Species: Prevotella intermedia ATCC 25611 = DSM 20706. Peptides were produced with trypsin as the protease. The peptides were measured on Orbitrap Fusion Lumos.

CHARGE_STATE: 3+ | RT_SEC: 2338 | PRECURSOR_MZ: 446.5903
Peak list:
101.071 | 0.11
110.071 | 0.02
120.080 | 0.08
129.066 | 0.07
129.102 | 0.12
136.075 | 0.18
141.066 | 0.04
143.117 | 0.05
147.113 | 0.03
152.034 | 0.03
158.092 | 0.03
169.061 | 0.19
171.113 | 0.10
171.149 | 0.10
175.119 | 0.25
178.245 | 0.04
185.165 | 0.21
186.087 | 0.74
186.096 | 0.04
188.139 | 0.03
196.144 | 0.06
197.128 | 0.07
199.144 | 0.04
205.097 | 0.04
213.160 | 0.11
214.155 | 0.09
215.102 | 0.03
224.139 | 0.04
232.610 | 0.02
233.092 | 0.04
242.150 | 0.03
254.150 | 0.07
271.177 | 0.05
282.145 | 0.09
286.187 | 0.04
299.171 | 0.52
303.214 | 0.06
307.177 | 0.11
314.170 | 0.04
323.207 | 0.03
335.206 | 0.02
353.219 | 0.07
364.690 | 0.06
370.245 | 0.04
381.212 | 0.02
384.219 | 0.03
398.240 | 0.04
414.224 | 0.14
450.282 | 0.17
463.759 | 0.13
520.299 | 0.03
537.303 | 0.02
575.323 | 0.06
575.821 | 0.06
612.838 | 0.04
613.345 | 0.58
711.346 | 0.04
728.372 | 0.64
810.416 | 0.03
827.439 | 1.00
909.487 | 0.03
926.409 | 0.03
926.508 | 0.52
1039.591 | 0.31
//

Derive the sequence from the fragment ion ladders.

The precursor is at m/z 446.5903, its charge is 3+, and its neutral mass is 1336.749 Da.

y series, reading in from the C-terminus, initial value water plus a proton (19.018):
y1 175.119: +156.101 = R
y2 303.214: +128.095 = K
y3 450.282: +147.068 = F
y4 613.345: +163.063 = Y
y5 728.372: +115.027 = D
y6 827.439: +99.067 = V
y7 926.508: +99.069 = V
y8 1039.591: +113.083 = L/I
Delta mass, final y ion to intact peptide (MH+): 298.17 = a gap, not read here

b ions read from the N-terminal end; the starting point is a proton (1.007):
b2 171.113: +170.106 = possibly A + V, or G + L/I
b3 299.171: +128.058 = Q

From these steps alone: [170.106]QLVVDYFKR. Read L as L or I.

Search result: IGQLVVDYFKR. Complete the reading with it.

The gap of 170.106 is IG, calculated 170.106.
The peptide's calculated mass is 1336.750 Da.

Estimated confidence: 99%
Peak identities: Imm-Q 101.07 | Imm-F 120.08 | Imm-Y 136.08 | a(2) 143.12 | y(1)-NH3 158.09 | b(2) 171.11 | internal VV-CO 171.15 | y(1) 175.12 | internal LV-CO 185.17 | internal GQ 186.09 | internal VV 199.14 | internal LV 213.16 | internal QL-CO 214.16 | internal VD 215.10 | internal QL 242.15 | a(3) 271.18 | b(3)-NH3 282.15 | y(2)-NH3 286.19 | b(3) 299.17 | y(2) 303.21 | y(4)²⁺ 307.18 | internal VVD 314.17 | y(5)²⁺ 364.69 | internal GQLV 398.24 | y(6)²⁺ 414.22 | y(3) 450.28 | y(7)²⁺ 463.76 | y(8)²⁺ 520.30 | y(9)-H2O²⁺ 575.32 | y(9)-NH3²⁺ 575.82 | y(10)²⁺ 612.84 | y(4) 613.35 | y(5)-NH3 711.35 | y(5) 728.37 | y(6)-NH3 810.42 | y(6) 827.44 | y(7)-NH3 909.49 | y(7) 926.51 | y(8) 1039.59